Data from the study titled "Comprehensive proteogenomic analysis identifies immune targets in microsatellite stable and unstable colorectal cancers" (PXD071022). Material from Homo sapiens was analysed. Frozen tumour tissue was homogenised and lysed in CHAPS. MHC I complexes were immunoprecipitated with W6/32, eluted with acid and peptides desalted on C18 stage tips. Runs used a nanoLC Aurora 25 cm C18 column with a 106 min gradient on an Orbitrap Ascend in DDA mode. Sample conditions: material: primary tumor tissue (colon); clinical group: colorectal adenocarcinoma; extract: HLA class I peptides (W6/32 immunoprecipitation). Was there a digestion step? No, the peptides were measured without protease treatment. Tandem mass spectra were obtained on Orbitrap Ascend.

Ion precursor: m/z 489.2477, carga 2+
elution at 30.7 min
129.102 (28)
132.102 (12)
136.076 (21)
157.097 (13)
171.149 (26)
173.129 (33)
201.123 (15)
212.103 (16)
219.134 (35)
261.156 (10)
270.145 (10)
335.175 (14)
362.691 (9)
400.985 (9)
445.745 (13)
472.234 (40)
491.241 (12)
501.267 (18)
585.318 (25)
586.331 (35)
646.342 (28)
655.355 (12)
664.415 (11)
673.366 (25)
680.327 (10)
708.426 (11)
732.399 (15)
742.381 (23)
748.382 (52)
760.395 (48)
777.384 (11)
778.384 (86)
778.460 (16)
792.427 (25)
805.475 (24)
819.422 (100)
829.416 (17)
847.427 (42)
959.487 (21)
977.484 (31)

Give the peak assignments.
335.175 -> y_3, 472.234 -> y_4, 585.318 -> y_5, 748.382 -> y_6, 819.422 -> y_7, 129.102 -> y_1-H2O, 212.103 -> b_3-H2O, 977.484 -> parent, 136.076 -> Y immonium

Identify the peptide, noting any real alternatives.
GTAYIHGMK - high
Probably co-isolated: RTISQSSSL (2+, m/z 489.76): 132.102 -> y_1, 219.134 -> y_2, 586.331 -> b_5, 673.366 -> b_6, 760.395 -> b_7, 847.427 -> b_8